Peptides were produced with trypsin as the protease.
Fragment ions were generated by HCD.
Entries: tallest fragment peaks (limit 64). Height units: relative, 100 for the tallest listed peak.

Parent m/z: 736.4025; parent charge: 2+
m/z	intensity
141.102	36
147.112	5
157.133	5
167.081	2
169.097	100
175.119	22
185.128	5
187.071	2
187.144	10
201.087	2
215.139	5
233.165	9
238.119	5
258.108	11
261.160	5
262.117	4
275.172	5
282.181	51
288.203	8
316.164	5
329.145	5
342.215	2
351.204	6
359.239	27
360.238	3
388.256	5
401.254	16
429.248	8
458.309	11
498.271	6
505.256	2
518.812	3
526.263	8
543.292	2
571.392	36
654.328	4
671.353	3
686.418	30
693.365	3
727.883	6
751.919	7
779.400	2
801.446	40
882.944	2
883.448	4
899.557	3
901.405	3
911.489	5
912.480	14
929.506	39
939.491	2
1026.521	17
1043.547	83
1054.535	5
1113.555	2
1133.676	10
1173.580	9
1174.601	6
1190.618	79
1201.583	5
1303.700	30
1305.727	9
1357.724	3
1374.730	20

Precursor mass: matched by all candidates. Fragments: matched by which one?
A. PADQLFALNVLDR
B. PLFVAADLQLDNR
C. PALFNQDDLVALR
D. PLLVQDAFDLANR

The answer is C, PALFNQDDLVALR.

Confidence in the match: almost certain, 99%
Fragment matches:
141.102,a_2
157.133,internal-AL-CO
169.097,b_2
175.119,y_1
185.128,internal-AL
233.165,internal-LF-CO
261.160,internal-LF
262.117,internal-FN
282.181,b_3
288.203,y_2
342.215,y_3-NH3
359.239,y_3
401.254,a_4
429.248,b_4
458.309,y_4
526.263,b_5-NH3
543.292,b_5
571.392,y_5
654.328,b_6-NH3
671.353,b_6
686.418,y_6
727.883,precursor-NH3(2+)
801.446,y_7
901.405,b_8
911.489,y_8-H2O
912.480,y_8-NH3
929.506,y_8
1026.521,y_9-NH3
1043.547,y_9
1113.555,b_10
1173.580,y_10-NH3
1190.618,y_10
1303.700,y_11
1374.730,y_12